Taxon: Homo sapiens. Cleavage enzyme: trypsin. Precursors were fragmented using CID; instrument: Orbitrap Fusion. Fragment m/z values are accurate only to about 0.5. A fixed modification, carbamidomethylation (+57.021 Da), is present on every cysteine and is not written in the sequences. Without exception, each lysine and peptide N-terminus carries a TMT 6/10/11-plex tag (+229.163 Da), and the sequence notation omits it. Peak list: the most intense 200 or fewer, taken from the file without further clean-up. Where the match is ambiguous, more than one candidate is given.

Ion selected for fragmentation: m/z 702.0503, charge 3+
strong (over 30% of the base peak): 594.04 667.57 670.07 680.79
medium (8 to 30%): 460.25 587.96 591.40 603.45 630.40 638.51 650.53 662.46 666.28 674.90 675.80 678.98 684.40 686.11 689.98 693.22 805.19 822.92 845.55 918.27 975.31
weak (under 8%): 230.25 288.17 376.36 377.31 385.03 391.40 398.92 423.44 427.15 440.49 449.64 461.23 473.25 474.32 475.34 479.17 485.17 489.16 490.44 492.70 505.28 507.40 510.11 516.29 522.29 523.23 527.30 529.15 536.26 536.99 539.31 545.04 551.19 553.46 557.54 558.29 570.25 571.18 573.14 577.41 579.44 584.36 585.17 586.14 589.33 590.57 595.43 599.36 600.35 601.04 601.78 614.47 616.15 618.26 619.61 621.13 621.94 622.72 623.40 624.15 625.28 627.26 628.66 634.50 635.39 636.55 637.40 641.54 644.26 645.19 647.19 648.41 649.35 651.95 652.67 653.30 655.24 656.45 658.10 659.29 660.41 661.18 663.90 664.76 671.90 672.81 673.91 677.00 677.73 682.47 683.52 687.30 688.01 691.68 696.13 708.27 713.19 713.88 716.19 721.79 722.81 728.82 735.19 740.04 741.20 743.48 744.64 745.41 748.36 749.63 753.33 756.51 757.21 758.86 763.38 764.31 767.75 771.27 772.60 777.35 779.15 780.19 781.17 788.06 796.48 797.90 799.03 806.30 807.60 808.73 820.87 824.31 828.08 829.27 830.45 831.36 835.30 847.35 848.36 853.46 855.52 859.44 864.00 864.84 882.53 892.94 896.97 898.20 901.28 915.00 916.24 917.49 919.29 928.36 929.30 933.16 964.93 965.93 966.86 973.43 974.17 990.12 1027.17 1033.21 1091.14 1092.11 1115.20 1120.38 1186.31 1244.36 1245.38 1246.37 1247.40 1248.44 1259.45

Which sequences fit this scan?
- RLLALTSSDLGCQPSRT [very strong, 98%]

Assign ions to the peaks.
460.25 is y(4); 461.23 is y(4) 13C; 587.96 is y(5); 594.04 is b(9)++; 650.53 is b(10)++; 662.46 is b(16)+++; 666.28 is b(4)-NH3; 670.07 is b(11)-H2O++; 678.98 is b(11)++; 796.48 is b(5); 805.19 is y(7); 806.30 is y(7) 13C; 822.92 is b(13)++; 918.27 is y(8); 919.29 is y(8) 13C; 1120.38 is y(10)

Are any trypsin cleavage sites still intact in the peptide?
2, namely after R1 and R16.

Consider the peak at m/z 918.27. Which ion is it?
m/z: 918.27 | Ion: y(8) | Description: the last 8 residues (LGCQPSRT), charge 1+

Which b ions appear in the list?
b5, b9, b10, b11, b13 and b16.

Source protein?
Transmembrane protein 192 (TMEM192, Q8IY95), residues 255 to 271.